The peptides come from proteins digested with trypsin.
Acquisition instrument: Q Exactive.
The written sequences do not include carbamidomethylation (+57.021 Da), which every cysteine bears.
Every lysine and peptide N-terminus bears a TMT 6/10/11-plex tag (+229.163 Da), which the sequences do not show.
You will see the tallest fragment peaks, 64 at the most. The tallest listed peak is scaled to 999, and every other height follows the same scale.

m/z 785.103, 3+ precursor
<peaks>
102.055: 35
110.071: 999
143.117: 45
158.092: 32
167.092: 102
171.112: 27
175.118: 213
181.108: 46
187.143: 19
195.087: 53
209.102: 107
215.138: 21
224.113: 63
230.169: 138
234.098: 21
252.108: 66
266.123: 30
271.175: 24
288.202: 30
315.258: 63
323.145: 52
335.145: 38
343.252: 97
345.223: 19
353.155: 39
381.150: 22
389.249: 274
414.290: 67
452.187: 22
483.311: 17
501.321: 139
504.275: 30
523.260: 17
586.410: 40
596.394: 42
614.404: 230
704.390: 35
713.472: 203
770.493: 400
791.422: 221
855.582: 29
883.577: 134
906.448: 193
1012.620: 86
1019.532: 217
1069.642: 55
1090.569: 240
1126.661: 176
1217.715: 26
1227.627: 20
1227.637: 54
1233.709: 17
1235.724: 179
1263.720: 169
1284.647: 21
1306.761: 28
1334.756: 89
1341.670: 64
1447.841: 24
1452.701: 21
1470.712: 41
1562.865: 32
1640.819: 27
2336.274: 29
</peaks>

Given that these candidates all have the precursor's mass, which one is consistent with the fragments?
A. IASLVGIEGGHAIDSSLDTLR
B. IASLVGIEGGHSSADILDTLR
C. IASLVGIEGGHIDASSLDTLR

A.

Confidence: 0.99
Peak assignments:
* 102.055 = immonium E
* 110.071 = immonium H
* 143.117 = int(GI-CO)
* 158.092 = y1-NH3
* 167.092 = int(GH-CO)
* 171.112 = int(GI)
* 175.118 = y1
* 181.108 = int(HA-CO)
* 187.143 = int(TL-CO)
* 195.087 = int(GH)
* 209.102 = int(HA)
* 215.138 = int(TL)
* 230.169 = intact tag
* 252.108 = int(GGH)
* 266.123 = int(GHA)
* 271.175 = y2-NH3
* 288.202 = y2
* 315.258 = a1
* 323.145 = int(GGHA)
* 343.252 = b1
* 381.150 = int(EGGH)
* 389.249 = y3
* 414.290 = b2
* 483.311 = b3-H2O
* 501.321 = b3
* 504.275 = y4
* 586.410 = a4
* 596.394 = b4-H2O
* 614.404 = b4
* 704.390 = y6
* 713.472 = b5
* 770.493 = b6
* 791.422 = y7
* 855.582 = a7
* 883.577 = b7
* 906.448 = y8
* 1012.620 = b8
* 1019.532 = y9
* 1069.642 = b9
* 1090.569 = y10
* 1126.661 = b10
* 1227.637 = y11
* 1235.724 = a11
* 1263.720 = b11
* 1284.647 = y12
* 1306.761 = a12
* 1334.756 = b12
* 1341.670 = y13
* 1447.841 = b13
* 1452.701 = y14-H2O
* 1470.712 = y14
* 1562.865 = b14
* 1640.819 = y16